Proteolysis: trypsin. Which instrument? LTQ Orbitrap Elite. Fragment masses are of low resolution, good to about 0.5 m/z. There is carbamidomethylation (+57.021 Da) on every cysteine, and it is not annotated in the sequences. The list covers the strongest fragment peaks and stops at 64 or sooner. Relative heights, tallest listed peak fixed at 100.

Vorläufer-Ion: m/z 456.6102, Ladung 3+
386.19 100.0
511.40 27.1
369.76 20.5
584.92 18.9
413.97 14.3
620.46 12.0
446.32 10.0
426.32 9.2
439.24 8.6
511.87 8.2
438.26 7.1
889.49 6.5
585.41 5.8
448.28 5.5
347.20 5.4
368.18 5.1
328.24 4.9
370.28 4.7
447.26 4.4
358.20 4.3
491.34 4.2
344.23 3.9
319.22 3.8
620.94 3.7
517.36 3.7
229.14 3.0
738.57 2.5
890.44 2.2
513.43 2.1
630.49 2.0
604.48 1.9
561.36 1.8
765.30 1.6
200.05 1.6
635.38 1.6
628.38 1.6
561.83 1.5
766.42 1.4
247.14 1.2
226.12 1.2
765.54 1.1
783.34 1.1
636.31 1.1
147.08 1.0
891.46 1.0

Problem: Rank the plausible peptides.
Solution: GAAFVALPQLKPR [highly likely, 85%]; else GAAFVALPQIKPR [less likely, 15%]
I/L variants: identical fragment masses.

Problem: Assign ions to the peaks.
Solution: a(4) at 319.22 | b(4) at 347.20 | y(6)(2+) at 369.76 | y(11)(3+) at 413.97 | y(7)(2+) at 426.32 | b(5) at 446.32 | y(9)(2+) at 511.40 | y(4) at 513.43 | b(6) at 517.36 | y(10)(2+) at 584.92 | y(11)(2+) at 620.46 | b(7) at 630.49 | y(6) at 738.57

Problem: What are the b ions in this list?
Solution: b4, b5, b6 and b7.

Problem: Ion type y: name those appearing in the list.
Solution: y4, y6, y7, y9, y10 and y11.

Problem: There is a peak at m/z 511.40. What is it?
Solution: m/z 511.40 is y(9)(2+): the last 9 residues (VALPQLKPR), charge 2+.

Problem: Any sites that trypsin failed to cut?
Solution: Missed sites: 0.